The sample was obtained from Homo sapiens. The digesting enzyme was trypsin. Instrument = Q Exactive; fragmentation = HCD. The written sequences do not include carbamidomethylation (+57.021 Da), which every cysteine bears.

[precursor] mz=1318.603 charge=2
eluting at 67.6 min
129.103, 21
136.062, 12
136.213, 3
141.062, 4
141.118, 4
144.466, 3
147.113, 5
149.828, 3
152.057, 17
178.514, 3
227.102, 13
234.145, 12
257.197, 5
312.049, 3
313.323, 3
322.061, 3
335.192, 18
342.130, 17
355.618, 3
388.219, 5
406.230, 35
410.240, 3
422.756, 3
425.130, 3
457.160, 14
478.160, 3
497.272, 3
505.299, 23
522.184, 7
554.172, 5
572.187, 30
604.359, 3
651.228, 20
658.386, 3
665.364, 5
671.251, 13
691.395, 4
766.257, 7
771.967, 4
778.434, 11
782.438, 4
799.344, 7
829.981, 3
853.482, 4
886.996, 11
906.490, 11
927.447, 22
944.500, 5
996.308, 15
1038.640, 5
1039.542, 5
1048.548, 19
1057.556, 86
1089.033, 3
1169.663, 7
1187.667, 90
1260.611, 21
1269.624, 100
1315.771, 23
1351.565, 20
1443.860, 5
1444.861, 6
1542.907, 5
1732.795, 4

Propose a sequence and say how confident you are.
1) [Gln->pyro-Glu]-QES[Phospho]DPEDDDVKKPALQSSVVATSK | 0.99

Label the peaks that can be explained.
precursor-H3PO4 2+ 1269.624 | y12 1187.667 | y20 2+ 1057.556 | y4 406.230 | internal-PEDDD 572.187 | y5 505.299 | y13 1315.771 | y1-H2O 129.103 | b12-H3PO4 1351.565 | b6-H3PO4 651.228 | y20-H2O 2+ 1048.548 | y3 335.192 | internal-DPE 342.130 | b9-H3PO4 996.308 | internal-DPED 457.160 | internal-PEDDDV 671.251 | internal-PE 227.102 | y2 234.145 | y17 2+ 886.996 | y8 778.434 | y9 906.490 | b5-H3PO4 522.184 | b7-H3PO4 766.257 | y12-H2O 1169.663 | y14 isotope 1444.861 | y15 1542.907 | y14 1443.860 | y18 2+ 944.500 | internal-KK 257.197 | y4-H2O 388.219 | y1 147.113 | y15 2+ 771.967 | y7 691.395 | b4-H3PO4 425.130 | y6 604.359 | internal-PALQS 497.272 | y13 2+ 658.386 | internal-PALQ 410.240

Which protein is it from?
Pinin (PNN, Q9H307), residues 98 to 121.

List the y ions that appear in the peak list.
y1, y2, y3, y4, y5, y6, y7, y8, y9, y12, y13, y14, y15, y17, y18 and y20.

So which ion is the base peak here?
m/z 1269.624 = precursor-H3PO4 2+; the whole peptide after loss of phosphoric acid.

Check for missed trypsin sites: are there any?
The peptide has 1, after K11.